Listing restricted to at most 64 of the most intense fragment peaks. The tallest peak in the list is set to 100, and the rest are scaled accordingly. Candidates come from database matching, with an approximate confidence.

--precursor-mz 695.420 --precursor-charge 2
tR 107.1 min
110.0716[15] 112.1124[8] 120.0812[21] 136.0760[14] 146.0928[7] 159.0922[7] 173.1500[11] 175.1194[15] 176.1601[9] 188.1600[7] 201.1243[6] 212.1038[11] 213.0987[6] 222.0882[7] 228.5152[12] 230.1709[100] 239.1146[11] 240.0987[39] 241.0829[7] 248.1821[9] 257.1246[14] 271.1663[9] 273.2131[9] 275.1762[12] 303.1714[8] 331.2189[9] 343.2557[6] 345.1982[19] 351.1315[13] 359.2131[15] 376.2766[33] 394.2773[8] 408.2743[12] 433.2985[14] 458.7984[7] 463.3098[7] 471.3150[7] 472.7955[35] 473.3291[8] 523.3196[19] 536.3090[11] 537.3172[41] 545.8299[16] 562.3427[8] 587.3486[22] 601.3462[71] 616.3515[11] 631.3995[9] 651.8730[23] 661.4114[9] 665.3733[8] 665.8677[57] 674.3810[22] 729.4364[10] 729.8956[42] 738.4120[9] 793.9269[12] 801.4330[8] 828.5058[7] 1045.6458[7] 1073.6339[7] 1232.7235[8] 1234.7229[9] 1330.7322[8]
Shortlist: {"(tmt)-DLGTIVEGK(tmt)": "fairly confident"}
Molecular formula: C56[13C]8H110N12[15N]2O19 | Calculated mass: 1388.8281 Da | Explained intensity: 21% | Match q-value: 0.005 | Species: Saccharomyces cerevisiae | Neutral mass: 1388.825 Da
Fragment annotation: 376.2766: y_1, 433.2985: y_2, 562.3427: y_3, 661.4114: y_4, 1045.6458: y_8, 345.1982: b_1, 616.3515: b_4, 729.4364: b_5, 828.5058: b_6, 230.1709: intact tag

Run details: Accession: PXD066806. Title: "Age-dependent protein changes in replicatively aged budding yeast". Species sampled: Saccharomyces cerevisiae. Conditions of this sample: strain: BY4743 (diploid); material: isolated nuclei. Peptides were produced with trypsin as the protease. The data come from Q Exactive.